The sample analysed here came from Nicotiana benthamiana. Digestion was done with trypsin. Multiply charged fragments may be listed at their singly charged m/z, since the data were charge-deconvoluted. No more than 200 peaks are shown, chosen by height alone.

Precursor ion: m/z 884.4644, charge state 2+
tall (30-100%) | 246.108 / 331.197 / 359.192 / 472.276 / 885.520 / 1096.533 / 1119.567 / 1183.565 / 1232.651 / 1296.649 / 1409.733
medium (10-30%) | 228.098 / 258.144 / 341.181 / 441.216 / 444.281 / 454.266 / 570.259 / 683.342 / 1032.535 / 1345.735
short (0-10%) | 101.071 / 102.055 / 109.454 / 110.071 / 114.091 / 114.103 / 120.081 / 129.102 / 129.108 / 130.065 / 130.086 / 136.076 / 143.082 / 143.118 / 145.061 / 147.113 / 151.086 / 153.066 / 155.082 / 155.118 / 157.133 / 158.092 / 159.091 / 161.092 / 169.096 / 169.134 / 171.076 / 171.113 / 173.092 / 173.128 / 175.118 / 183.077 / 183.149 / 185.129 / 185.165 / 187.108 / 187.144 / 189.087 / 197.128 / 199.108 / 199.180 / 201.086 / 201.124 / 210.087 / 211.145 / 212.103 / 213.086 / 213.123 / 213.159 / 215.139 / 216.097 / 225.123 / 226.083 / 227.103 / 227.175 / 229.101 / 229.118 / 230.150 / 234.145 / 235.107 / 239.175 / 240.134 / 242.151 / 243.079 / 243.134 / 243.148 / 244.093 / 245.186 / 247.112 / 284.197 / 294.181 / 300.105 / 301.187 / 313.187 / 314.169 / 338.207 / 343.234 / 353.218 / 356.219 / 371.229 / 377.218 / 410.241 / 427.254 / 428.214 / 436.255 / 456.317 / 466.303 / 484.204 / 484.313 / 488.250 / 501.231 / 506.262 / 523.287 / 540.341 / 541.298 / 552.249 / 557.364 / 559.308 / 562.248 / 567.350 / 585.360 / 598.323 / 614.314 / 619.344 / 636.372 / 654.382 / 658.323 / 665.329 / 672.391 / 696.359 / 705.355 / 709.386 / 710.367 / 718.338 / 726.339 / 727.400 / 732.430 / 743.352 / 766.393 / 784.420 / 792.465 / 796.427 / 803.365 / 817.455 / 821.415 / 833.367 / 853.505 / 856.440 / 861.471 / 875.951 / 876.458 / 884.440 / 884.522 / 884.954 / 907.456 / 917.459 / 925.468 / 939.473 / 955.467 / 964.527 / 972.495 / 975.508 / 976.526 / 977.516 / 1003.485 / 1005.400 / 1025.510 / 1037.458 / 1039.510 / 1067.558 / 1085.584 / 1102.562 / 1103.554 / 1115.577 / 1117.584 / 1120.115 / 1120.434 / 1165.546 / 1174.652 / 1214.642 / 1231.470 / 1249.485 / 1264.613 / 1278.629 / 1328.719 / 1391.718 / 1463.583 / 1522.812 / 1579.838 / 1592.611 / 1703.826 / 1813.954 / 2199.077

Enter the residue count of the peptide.
A total of 16 residues.

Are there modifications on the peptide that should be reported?
The answer is yes: oxidation on M14.

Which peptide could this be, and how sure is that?
#1 TSGLILSGNEILEM[Oxidation]FK (prob. 99%)

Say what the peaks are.
102.055 -> Imm-E; 120.081 -> Imm-F; 129.102 -> y1-H2O; 130.086 -> y1-NH3; 143.118 -> internal GL-CO; 145.061 -> internal SG; 147.113 -> y1; 161.092 -> a2; 171.076 -> b2-H2O; 171.113 -> internal GL; 173.128 -> internal LS-CO; 189.087 -> b2; 199.180 -> internal LI-CO; 201.124 -> internal LS; 215.139 -> internal EI-CO; 216.097 -> internal NE-CO; 225.123 -> internal EI-H2O; 226.083 -> internal NE-H2O; 227.175 -> internal LI; 228.098 -> b3-H2O; 229.101 -> b3-H2O iso1; 240.134 -> internal SGL-H2O; 243.134 -> internal EI; 244.093 -> internal NE; 246.108 -> b3; 247.112 -> b3 iso1; 258.144 -> internal SGL; 284.197 -> internal GLI; 294.181 -> y2; 331.197 -> a4; 338.207 -> internal EIL-H2O; 341.181 -> b4-H2O; 356.219 -> internal EIL; 359.192 -> b4; 371.229 -> internal SGLI; 377.218 -> y3-CH4SO; 441.216 -> y3; 444.281 -> a5; 454.266 -> b5-H2O; 472.276 -> b5; 506.262 -> y4-CH4SO; 552.249 -> y4-H2O; 557.364 -> a6; 567.350 -> b6-H2O; 570.259 -> y4; 585.360 -> b6; 619.344 -> y5-CH4SO; 654.382 -> b7-H2O; 665.329 -> y5-H2O; 672.391 -> b7; 683.342 -> y5; 696.359 -> y12-H2O^2; 732.430 -> y6-CH4SO; 796.427 -> y6; 861.471 -> y7-CH4SO; 875.951 -> p-NH3^2; 876.458 -> p-NH3^2 iso1; 907.456 -> y7-H2O; 925.468 -> y7; 955.467 -> b10-NH3; 972.495 -> b10; 975.508 -> y8-CH4SO; 1032.535 -> y9-CH4SO; 1039.510 -> y8; 1085.584 -> b11; 1096.533 -> y9; 1119.567 -> y10-CH4SO; 1165.546 -> y10-H2O; 1183.565 -> y10; 1232.651 -> y11-CH4SO; 1278.629 -> y11-H2O; 1296.649 -> y11; 1345.735 -> y12-CH4SO; 1391.718 -> y12-H2O; 1409.733 -> y12; 1522.812 -> y13; 1579.838 -> y14